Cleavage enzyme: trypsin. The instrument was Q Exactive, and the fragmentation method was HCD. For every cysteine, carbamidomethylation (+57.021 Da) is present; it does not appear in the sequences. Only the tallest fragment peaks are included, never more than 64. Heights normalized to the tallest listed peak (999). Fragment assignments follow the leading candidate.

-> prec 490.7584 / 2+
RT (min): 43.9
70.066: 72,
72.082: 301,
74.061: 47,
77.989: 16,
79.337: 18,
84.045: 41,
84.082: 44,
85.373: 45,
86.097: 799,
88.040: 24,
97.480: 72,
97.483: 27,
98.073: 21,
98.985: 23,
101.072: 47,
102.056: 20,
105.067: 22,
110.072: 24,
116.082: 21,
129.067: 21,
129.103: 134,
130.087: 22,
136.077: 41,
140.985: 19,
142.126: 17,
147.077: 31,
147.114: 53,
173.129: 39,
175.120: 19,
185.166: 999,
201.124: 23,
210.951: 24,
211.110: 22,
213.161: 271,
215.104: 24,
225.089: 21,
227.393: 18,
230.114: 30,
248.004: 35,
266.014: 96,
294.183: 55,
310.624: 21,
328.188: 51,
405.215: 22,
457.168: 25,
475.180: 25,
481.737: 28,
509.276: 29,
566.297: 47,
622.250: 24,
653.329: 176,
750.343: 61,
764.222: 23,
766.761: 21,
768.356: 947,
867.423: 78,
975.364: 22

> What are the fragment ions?
72.082 imm(V)
84.045 imm(Q-NH3)
84.082 imm(K-NH3)
86.097 imm(L/I)
88.040 imm(D)
101.072 imm(Q)
129.103 y1-H2O
130.087 y1-NH3
147.114 y1
185.166 a2
213.161 b2
215.104 int VD
294.183 y2
328.188 b3
405.215 y3-NH3
509.276 y4
566.297 y5
653.329 y6
750.343 y7-H2O
768.356 y7
867.423 y8

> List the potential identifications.
LVDSGSQFK
ID confidence: 0.99
Other possibilities: none

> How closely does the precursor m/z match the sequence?
With a calculated m/z of 490.7560, the error comes to +4.9 ppm.

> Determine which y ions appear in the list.
y1, y2, y4, y5, y6, y7 and y8.